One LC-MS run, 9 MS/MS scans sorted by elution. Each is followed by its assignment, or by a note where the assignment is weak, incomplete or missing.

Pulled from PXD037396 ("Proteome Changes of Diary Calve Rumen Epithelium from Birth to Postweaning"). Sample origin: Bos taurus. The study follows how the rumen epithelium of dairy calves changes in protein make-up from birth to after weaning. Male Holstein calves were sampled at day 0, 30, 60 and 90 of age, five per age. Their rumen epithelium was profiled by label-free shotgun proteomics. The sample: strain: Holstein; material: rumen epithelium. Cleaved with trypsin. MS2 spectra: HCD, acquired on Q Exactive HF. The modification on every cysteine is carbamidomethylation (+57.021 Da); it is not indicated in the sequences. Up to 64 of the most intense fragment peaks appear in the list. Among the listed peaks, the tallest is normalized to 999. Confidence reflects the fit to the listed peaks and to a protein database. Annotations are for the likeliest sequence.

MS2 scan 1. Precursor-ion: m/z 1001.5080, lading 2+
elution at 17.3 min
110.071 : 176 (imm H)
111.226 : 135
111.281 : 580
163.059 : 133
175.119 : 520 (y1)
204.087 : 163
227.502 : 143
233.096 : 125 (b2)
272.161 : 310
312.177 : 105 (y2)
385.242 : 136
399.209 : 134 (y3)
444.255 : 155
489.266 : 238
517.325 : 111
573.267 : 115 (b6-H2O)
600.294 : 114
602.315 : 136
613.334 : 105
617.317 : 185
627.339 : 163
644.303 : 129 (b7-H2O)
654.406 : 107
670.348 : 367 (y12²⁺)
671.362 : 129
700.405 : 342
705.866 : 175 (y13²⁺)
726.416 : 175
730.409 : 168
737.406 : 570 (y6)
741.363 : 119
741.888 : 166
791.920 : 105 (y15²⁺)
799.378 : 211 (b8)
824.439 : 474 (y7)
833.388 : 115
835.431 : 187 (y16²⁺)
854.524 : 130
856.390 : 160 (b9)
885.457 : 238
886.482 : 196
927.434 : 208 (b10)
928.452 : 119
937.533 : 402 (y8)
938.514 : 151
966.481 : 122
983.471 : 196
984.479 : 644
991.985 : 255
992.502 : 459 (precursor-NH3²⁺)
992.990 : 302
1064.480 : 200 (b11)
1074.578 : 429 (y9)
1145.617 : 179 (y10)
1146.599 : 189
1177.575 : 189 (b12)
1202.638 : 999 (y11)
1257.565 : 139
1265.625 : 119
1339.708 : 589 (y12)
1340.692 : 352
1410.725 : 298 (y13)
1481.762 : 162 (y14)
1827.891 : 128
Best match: MTVSTAAHGAHLSPQLSHR as its M+1 isotope (99%)

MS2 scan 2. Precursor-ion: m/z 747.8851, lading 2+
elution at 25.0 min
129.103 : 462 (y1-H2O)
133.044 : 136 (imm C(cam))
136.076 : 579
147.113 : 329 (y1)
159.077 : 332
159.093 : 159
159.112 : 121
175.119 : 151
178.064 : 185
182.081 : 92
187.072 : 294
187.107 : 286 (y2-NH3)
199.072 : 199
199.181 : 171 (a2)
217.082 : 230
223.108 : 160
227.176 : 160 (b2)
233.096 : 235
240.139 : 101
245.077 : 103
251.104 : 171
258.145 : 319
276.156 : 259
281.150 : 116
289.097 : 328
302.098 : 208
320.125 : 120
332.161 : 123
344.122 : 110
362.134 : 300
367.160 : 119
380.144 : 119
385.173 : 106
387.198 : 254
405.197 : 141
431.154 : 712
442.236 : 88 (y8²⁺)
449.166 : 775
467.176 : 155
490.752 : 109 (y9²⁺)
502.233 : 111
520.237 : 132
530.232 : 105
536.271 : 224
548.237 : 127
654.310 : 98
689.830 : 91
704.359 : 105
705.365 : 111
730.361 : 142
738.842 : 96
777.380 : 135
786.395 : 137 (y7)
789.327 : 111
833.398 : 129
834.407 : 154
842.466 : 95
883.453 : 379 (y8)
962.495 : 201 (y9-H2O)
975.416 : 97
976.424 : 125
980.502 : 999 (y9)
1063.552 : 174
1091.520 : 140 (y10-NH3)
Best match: ILCQPPPEIQN[Deamidated]GK (70%); alternatively ILCQPPPEIQ[Deamidated]NGK (5%)
Same sequence; the site is what is uncertain.

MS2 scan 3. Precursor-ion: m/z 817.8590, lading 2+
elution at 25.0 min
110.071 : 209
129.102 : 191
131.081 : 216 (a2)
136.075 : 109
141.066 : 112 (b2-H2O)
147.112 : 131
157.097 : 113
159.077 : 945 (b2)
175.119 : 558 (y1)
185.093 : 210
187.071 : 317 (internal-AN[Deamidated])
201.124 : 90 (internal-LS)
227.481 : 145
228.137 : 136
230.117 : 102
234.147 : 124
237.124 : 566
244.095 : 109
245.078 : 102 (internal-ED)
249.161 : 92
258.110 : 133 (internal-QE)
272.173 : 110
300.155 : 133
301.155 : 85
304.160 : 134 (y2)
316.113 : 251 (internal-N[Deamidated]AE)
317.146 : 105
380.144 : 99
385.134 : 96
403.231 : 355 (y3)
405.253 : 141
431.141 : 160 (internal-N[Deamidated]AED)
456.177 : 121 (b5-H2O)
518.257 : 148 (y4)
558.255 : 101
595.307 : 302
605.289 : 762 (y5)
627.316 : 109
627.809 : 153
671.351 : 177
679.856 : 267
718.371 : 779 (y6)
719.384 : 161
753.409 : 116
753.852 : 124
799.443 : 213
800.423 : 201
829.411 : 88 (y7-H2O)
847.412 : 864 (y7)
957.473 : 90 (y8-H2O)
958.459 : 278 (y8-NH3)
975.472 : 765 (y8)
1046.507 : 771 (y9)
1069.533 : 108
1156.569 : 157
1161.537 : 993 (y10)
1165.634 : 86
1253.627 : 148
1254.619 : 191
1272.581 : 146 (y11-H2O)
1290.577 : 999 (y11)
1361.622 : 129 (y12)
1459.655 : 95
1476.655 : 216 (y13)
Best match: SAN[Deamidated]AEDAQELSDVER (98%)

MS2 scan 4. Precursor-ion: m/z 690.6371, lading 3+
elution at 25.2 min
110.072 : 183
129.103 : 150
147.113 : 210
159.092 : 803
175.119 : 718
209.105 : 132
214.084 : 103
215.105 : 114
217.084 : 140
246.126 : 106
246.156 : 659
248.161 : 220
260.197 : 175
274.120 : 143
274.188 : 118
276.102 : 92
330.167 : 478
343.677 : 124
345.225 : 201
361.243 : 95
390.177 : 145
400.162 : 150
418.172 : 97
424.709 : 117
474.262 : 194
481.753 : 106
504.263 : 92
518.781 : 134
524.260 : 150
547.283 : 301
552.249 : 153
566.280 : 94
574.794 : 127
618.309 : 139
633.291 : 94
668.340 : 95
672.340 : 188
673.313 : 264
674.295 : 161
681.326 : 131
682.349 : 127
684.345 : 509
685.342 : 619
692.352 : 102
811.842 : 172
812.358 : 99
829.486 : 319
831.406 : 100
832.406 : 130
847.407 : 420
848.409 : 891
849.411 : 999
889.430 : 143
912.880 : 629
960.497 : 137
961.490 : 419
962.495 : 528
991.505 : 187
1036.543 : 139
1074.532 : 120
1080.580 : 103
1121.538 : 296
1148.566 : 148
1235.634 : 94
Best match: unknown

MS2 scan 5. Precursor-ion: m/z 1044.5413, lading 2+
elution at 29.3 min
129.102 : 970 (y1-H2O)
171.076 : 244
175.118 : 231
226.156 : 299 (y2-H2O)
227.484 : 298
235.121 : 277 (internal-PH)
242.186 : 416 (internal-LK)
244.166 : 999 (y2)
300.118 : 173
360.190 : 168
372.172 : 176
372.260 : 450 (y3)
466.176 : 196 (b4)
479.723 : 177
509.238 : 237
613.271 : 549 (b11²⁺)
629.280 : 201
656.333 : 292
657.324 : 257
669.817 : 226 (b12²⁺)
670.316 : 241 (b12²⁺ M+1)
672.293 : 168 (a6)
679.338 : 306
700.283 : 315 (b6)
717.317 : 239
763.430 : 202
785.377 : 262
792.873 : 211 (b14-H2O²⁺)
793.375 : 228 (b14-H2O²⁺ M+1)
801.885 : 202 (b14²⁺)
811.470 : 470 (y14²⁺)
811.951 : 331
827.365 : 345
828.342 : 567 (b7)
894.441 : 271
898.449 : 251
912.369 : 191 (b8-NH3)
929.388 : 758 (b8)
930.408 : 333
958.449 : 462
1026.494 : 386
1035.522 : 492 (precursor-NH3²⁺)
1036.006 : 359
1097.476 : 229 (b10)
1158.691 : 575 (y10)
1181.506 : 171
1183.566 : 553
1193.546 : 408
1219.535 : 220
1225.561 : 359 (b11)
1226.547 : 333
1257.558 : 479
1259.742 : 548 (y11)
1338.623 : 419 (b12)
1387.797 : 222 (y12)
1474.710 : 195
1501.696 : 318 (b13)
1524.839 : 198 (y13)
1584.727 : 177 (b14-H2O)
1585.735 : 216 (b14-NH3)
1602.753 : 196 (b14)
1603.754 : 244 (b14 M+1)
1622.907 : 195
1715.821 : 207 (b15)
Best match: YGMNPHQTPAQLYTLKPK as its M+1 isotope (99%)

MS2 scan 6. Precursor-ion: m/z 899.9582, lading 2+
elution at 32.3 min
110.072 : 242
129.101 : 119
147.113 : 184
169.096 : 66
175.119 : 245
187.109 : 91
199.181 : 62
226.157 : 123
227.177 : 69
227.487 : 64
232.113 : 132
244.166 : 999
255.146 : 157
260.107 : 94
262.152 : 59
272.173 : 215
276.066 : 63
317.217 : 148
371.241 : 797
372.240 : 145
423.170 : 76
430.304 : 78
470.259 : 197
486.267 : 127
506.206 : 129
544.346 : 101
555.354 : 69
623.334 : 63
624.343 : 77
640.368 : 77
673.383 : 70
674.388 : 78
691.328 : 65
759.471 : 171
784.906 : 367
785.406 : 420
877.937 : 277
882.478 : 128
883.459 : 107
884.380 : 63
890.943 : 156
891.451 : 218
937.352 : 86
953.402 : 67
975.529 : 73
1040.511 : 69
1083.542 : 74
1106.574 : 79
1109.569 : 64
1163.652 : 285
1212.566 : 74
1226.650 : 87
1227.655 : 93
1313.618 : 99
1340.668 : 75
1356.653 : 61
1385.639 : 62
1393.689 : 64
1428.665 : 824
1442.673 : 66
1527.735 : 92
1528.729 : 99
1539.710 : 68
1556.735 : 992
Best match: unknown

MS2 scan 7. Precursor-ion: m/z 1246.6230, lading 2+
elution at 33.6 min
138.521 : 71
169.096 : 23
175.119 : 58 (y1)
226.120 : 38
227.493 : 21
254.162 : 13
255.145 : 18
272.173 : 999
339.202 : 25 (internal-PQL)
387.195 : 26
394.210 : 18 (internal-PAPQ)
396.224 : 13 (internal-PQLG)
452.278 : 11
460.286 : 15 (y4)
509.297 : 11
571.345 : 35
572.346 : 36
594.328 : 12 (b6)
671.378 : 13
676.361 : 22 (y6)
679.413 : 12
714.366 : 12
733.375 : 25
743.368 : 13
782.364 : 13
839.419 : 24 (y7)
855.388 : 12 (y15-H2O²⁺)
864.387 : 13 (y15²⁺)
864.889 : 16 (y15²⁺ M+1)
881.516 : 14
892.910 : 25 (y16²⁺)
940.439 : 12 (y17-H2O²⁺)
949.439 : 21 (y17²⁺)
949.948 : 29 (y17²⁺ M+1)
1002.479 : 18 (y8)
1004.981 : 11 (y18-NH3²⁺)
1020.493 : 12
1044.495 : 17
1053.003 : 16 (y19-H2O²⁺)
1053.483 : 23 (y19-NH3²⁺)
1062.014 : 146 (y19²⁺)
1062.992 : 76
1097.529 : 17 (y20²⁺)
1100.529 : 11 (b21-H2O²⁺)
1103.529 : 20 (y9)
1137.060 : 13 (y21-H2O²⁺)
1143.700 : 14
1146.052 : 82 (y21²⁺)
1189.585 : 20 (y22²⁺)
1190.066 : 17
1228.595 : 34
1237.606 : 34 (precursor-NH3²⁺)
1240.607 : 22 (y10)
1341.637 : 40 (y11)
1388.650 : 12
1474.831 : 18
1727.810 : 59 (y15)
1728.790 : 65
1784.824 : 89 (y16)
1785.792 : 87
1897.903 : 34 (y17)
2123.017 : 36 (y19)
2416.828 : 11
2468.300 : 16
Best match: LSPAPQLGPSSDTHTYYSESVVR as its M+1 isotope (90%)

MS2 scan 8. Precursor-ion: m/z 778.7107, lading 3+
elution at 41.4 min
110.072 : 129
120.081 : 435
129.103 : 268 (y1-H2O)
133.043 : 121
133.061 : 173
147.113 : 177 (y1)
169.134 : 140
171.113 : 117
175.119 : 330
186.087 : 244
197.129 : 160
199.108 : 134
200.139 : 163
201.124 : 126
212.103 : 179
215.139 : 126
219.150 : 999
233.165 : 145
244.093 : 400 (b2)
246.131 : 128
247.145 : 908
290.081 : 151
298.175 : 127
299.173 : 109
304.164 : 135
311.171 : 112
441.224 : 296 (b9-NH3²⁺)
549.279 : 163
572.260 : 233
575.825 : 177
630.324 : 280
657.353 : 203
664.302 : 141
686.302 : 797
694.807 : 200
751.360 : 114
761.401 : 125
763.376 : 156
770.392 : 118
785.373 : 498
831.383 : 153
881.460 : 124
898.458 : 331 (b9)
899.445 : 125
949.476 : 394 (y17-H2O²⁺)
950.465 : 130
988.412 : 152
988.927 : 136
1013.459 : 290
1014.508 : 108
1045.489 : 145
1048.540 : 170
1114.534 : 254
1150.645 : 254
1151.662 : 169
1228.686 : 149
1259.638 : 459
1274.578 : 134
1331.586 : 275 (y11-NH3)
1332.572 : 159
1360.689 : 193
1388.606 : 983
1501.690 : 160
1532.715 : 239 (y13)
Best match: DQSSALAKPSQDEELMEVVEK as its M+1 isotope (35%)

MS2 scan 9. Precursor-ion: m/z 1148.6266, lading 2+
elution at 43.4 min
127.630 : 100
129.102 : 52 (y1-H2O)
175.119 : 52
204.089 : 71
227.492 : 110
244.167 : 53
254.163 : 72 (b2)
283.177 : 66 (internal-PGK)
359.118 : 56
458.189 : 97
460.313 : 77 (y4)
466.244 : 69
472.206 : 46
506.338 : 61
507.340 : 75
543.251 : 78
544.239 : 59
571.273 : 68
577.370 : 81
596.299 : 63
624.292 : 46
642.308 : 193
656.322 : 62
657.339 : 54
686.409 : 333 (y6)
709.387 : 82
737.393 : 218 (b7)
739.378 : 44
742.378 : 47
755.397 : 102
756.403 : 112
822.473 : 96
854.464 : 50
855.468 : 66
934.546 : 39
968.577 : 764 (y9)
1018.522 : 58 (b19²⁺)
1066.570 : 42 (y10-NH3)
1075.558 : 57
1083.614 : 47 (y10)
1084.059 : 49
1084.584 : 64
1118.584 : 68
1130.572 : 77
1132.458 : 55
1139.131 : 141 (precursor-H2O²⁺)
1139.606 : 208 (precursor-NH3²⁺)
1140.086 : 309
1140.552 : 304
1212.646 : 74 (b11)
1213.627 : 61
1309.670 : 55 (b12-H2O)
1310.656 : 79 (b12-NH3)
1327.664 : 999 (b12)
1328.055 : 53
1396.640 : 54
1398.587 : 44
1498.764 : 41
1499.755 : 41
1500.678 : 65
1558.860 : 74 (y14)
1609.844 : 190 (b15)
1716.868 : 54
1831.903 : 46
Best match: RPSAPIDFSQIDPGKPESILK as its M+1 isotope (90%)